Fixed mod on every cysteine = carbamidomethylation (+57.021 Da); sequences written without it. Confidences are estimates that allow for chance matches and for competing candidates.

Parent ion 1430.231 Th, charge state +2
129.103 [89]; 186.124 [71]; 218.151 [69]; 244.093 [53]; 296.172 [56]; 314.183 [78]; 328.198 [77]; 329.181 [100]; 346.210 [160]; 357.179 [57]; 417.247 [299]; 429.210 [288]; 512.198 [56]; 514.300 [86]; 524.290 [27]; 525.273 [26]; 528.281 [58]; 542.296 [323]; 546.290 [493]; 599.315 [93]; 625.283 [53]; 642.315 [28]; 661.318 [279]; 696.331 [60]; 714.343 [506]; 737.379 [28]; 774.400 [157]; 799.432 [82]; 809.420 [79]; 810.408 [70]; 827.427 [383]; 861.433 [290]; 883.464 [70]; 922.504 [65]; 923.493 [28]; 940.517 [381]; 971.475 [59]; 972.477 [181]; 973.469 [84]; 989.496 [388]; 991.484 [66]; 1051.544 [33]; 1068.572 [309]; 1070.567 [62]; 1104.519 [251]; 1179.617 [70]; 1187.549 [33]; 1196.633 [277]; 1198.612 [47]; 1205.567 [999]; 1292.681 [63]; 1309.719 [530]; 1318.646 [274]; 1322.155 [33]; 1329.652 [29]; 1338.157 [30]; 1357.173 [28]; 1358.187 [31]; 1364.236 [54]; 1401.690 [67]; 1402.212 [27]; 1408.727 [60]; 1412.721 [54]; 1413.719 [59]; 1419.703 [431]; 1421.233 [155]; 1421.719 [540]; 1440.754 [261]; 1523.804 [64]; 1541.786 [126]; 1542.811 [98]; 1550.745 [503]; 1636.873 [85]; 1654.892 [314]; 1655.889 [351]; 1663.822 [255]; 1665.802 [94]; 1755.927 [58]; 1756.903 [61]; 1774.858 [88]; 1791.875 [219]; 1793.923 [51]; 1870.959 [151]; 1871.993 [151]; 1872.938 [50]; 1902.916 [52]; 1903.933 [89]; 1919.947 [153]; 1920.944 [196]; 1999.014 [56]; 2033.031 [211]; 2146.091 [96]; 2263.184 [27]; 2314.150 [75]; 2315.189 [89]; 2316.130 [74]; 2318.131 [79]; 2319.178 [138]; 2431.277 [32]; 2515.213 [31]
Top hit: GKQDIGDILQQIMTITDQSLDEAQAK
Estimated confidence: secure
Not ruled out: none in contention
Modifications: none
Share of listed intensity explained: 87%
Source protein: Pre-B-cell leukemia transcription factor 2 (PBX2, P40425)
Measured neutral mass: 2858.447 Da
Stretches of unproven order: G1-K2
Fragment matches:
218.151 → y_2
346.210 → y_3
417.247 → y_4
546.290 → y_5
661.318 → y_6
774.400 → y_7
861.433 → y_8
989.496 → y_9
1104.519 → y_10
1205.567 → y_11
1318.646 → y_12
1419.703 → y_13
1550.745 → y_14
1663.822 → y_15
1791.875 → y_16
1919.947 → y_17
2033.031 → y_18
2146.091 → y_19
186.124 → b_2
314.183 → b_3
429.210 → b_4
542.296 → b_5
599.315 → b_6
714.343 → b_7
827.427 → b_8
940.517 → b_9
1068.572 → b_10
1196.633 → b_11
1309.719 → b_12
1440.754 → b_13
1541.786 → b_14
1654.892 → b_15
1755.927 → b_16
1870.959 → b_17
1999.014 → b_18
2314.150 → b_21
1357.173 → b_25(2+)
129.103 → y_1-H2O
328.198 → y_3-H2O
329.181 → y_3-NH3
528.281 → y_5-H2O
971.475 → y_9-H2O
972.477 → y_9-NH3
1187.549 → y_11-H2O
1774.858 → y_16-NH3
1902.916 → y_17-NH3
296.172 → b_3-H2O
524.290 → b_5-H2O
525.273 → b_5-NH3
696.331 → b_7-H2O
809.420 → b_8-H2O
810.408 → b_8-NH3
922.504 → b_9-H2O
923.493 → b_9-NH3
1051.544 → b_10-NH3
1179.617 → b_11-NH3
1292.681 → b_12-NH3
1523.804 → b_14-H2O
1636.873 → b_15-H2O
514.300 → a_5
799.432 → a_8
1421.233 → p-H2O(2+)
1421.719 → p-NH3(2+)
244.093 → QD internal
357.179 → QDI internal
1655.889 → b_15 13C
1903.933 → y_17-NH3 13C
1920.944 → y_17 13C

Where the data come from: The biological material was derived from Homo sapiens. The protease used was trypsin. Tandem mass spectra were obtained by HCD.